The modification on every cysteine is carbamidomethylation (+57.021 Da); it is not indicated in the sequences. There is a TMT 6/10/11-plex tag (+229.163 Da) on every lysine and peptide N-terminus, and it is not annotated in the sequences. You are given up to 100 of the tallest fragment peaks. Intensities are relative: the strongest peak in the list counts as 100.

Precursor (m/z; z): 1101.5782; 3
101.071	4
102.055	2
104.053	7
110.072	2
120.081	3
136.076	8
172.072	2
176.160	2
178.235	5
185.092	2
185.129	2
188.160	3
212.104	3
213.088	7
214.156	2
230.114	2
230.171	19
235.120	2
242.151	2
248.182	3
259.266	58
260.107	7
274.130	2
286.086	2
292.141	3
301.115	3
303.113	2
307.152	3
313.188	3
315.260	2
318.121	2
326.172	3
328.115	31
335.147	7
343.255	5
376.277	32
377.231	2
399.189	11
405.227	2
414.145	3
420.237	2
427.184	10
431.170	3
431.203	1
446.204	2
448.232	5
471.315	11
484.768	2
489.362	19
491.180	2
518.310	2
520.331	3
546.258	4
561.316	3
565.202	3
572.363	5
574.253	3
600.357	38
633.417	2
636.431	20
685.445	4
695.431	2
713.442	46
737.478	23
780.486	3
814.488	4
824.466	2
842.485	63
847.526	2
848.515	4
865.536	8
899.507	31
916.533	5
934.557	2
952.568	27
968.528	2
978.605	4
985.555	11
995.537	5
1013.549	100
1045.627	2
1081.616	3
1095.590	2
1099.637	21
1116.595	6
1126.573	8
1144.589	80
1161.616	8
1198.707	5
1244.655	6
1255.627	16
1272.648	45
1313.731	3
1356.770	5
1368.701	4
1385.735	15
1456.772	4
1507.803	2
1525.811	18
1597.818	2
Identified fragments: 101.071 [imm. Q]; 102.055 [imm. E]; 104.053 [imm. M]; 120.081 [imm. F]; 136.076 [imm. Y]; 172.072 [internal-GN]; 185.092 [internal-PD-CO]; 185.129 [internal-IA]; 212.104 [internal-QT-H2O]; 213.088 [internal-PD]; 214.156 [internal-QI-CO]; 230.114 [internal-QT]; 230.171 [cleaved tag]; 242.151 [internal-QI]; 260.107 [internal-MQ]; 301.115 [internal-EGN]; 303.113 [internal-GNM]; 313.188 [internal-QIA]; 315.260 [a1]; 328.115 [internal-PDD]; 343.255 [b1]; 376.277 [y1]; 427.184 [internal-PDDV]; 431.170 [internal-GNMQ]; 471.315 [b2]; 489.362 [y2]; 491.180 [internal-YPDD]; 572.363 [a3]; 574.253 [internal-PDDVF]; 600.357 [b3]; 636.431 [y3]; 685.445 [a4]; 695.431 [b4-H2O]; 713.442 [b4]; 737.478 [y4]; 814.488 [a5]; 842.485 [b5]; 847.526 [y5-H2O]; 848.515 [y5-NH3]; 865.536 [y5]; 899.507 [b6]; 934.557 [y6-H2O]; 952.568 [y6]; 985.555 [a7]; 995.537 [b7-H2O]; 1013.549 [b7]; 1099.637 [y7]; 1116.595 [a8]; 1126.573 [b8-H2O]; 1144.589 [b8]; 1198.707 [y8]; 1244.655 [a9]; 1255.627 [b9-NH3]; 1272.648 [b9]; 1313.731 [y9]; 1368.701 [b10-NH3]; 1385.735 [b10]; 1456.772 [b11]; 1507.803 [y11-H2O]; 1525.811 [y11]; 1597.818 [b13-NH3]
Proposed peptide: LQELEGNMQIAASYPDDVFSQTFLK
Match probability: 0.90
Chemical formula: C143[13C]8H234N32[15N]2O46S
Precursor mass error: +5.5 ppm
Backbone bonds with an ion: 21 of 24
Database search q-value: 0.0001
Source protein: Spore coat protein S (cotS, P46914)
Position in protein: 154-178
Species: Bacillus subtilis
Neutral mass: 3301.713 Da

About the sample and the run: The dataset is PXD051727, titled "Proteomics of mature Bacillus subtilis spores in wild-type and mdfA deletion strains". Source species: Bacillus subtilis PY79. Experimental condition: strain: PY79; material: mature spores; extract: high pH reversed-phase peptide fraction; fraction: 5. Proteolysis: trypsin. The instrument used was Orbitrap Fusion.